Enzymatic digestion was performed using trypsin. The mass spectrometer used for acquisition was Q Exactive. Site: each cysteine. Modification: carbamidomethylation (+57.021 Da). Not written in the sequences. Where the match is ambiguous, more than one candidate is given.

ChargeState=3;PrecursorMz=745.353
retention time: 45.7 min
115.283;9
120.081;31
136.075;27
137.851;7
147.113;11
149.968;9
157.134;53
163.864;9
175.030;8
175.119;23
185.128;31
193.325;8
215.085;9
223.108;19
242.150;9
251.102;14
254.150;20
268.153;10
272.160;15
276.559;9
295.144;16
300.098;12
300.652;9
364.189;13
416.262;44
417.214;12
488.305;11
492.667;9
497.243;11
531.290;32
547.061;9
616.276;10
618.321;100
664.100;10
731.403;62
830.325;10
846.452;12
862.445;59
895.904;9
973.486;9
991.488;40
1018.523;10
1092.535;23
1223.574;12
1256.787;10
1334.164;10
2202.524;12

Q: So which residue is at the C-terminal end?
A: The residue is arginine (R).

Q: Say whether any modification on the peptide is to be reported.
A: Affirmative: oxidation on M9.

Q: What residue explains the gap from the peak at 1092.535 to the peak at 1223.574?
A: Gap: 131.039 | Match: methionine (M) | Residue mass: 131.040

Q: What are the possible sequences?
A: ALSYLQSTM(+15.99)MTEMLSDLQR, probability 95%

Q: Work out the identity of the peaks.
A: 136.075 is imm Y | 157.134 is a2+ | 175.119 is y1+ | 185.128 is b2+ | 223.108 is internal-SY-CO | 242.150 is internal-LQ | 251.102 is internal-SY | 254.150 is b3-H2O+ | 272.160 is b3+ | 364.189 is internal-LSY | 416.262 is y3+ | 417.214 is b4-H2O+ | 531.290 is y4+ | 618.321 is y5+ | 731.403 is y6+ | 862.445 is y7+ | 991.488 is y8+ | 1092.535 is y9+ | 1223.574 is y10+